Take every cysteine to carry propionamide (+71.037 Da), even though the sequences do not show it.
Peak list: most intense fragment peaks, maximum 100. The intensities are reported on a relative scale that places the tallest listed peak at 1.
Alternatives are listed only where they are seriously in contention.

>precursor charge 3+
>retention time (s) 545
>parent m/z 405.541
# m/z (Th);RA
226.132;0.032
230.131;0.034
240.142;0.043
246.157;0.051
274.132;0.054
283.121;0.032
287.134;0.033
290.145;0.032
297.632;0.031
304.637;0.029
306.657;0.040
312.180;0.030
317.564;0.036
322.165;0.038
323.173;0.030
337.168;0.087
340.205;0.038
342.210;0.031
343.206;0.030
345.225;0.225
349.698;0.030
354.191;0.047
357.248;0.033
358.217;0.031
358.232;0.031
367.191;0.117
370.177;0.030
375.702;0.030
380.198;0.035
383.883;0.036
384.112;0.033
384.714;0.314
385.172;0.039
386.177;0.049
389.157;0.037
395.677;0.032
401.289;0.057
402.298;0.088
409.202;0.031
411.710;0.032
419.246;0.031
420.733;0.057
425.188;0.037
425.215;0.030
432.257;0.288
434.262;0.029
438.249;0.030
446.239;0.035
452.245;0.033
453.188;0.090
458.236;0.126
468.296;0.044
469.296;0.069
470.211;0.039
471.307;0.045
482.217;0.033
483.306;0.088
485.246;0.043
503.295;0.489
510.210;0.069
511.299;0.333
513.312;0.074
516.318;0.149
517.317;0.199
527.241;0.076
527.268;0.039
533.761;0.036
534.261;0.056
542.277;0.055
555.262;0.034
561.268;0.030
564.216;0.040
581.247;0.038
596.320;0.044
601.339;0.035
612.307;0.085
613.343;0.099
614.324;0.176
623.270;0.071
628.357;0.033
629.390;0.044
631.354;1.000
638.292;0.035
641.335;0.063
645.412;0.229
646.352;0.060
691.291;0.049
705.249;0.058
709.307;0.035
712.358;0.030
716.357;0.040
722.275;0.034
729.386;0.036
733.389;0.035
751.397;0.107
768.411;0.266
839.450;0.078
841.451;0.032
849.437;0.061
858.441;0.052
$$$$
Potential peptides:
1) GGNFAHQASVAR (confidence 0.99)
Modified residues: none
Calculated monoisotopic mass: 1213.5952 Da
Matched intensity: 40%
Cleavages seen: 7 of 11
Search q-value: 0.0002
From protein: Tripeptidyl-peptidase 1 (TPP1, O14773)
Location: 248-259
Protein's organism: Homo sapiens
Cleavage: one end was not made by the enzyme
Order not shown by the fragments: G1-F4, A11-R12
What each peak is: 631.354: y6, 503.295: y5, 384.714: y7^2+, 432.257: y4, 768.411: y7, 345.225: y3, 614.324: y6-NH3, 613.343: y6-H2O, 839.450: y8, 542.277: y10-NH3^2+, 246.157: y2, 485.246: y9-NH3^2+, 287.134: QAS internal, 375.702: y7-H2O^2+

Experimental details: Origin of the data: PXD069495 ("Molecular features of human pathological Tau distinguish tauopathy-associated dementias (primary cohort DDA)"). Origin (species): Homo sapiens. Recorded for this sample: material: cerebral cortex; clinical group: Alzheimer disease; extract: sarkosyl-insoluble fraction. Enzyme used for proteolysis: trypsin. Data acquired on timsTOF Pro.